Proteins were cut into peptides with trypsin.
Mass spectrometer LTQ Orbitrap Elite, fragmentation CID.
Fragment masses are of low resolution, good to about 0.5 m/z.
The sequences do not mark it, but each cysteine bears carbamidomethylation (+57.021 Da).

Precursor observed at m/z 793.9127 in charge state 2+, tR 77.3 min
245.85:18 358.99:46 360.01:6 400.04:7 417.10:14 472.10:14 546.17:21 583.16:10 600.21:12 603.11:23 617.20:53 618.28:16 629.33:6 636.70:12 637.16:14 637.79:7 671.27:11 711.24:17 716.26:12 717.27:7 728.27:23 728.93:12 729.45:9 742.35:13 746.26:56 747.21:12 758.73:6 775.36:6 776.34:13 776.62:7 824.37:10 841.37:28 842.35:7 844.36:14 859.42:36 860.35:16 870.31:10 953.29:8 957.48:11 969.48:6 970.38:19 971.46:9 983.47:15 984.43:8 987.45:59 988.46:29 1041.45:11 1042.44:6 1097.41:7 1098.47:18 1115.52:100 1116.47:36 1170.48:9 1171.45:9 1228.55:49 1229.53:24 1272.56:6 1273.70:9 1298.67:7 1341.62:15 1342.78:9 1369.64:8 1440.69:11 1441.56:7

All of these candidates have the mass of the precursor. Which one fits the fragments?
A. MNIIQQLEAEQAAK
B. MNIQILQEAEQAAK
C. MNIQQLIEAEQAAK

MNIIQQLEAEQAAK, choice A. Count the b and y ions that match: 22 for A, 19 for B and 18 for C.

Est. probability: 0.99
What each peak is:
y4: 417.10
y5: 546.17
y6: 617.20
y7: 746.26
y8: 859.42
y9: 987.45
y10: 1115.52
y11: 1228.55
y12: 1341.62
y12++: 671.27
b2: 245.85
b3: 358.99
b4: 472.10
b5: 600.21
b6: 728.27
b7: 841.37
b8: 970.38
b9: 1041.45
b10: 1170.48
b11: 1298.67
b12: 1369.64
b13: 1440.69
y4-NH3: 400.04
y9-H2O: 969.48
y10-H2O: 1097.41
y10-NH3: 1098.47
b5-NH3: 583.16
b6-NH3: 711.24
b7-NH3: 824.37
b8-NH3: 953.29
b3 iso1: 360.01
y6 iso1: 618.28
y7 iso1: 747.21
y8 iso1: 860.35
b8 iso1: 971.46
y9 iso1: 988.46
b9 iso1: 1042.44
y10 iso1: 1116.47
y11 iso1: 1229.53
y12 iso1: 1342.78
b13 iso1: 1441.56